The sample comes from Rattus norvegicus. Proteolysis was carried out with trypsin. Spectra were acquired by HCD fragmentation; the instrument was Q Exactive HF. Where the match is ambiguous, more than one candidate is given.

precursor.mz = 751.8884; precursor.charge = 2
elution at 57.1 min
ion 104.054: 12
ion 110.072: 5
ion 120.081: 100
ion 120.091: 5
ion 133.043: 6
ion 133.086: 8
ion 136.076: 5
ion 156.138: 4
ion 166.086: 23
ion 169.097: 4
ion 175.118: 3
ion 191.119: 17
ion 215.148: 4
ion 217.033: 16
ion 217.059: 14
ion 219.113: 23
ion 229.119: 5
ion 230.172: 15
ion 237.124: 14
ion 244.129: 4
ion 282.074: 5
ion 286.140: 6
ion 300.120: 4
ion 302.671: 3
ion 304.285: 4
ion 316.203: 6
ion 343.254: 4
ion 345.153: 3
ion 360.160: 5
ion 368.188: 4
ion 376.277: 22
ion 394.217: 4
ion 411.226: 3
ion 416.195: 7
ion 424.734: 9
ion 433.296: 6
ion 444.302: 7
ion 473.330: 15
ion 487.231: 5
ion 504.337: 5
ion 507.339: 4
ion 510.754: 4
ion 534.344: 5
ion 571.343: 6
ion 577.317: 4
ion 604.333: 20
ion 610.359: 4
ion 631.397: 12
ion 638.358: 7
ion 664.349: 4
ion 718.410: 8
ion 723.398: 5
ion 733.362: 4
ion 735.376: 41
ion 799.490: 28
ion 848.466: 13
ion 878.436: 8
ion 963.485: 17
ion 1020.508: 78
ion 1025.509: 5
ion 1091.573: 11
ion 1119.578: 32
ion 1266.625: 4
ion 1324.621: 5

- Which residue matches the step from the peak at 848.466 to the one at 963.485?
  The gap comes to 115.019. The residue that fits is aspartate (D), residue mass 115.027.

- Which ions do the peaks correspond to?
  166.086 (y1 +F), 237.124 (y2 +A), 444.302 (b2 +[TMT6plex]-TI), 604.333 (b3 +C[Carbamidomethyl]), 735.376 (b4 +M), 848.466 (b5 +L), 963.485 (b6 +D), 1020.508 (b7 +G), 1119.578 (b8 +V), 219.113 (y2-H2O), 1091.573 (a8), 229.119 (int(LD)), 286.140 (int(LDG)), 360.160 (int(MLD)), 104.054 (imm. M), 120.081 (imm. F), 133.043 (imm. C(cam)), 230.172 (tag ion)

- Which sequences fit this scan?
  [TMT6plex]-TIC[Carbamidomethyl]MLDGVFAF
Certainty: high, 99%

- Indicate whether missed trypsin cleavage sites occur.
  None.

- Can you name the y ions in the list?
  y1 and y2.

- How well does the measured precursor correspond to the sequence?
  The mass error is +7.3 ppm, as the calculated m/z is 751.8829.

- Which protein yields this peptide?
  Asparagine synthetase [glutamine-hydrolyzing] (Asns, P49088), residues 113 to 123.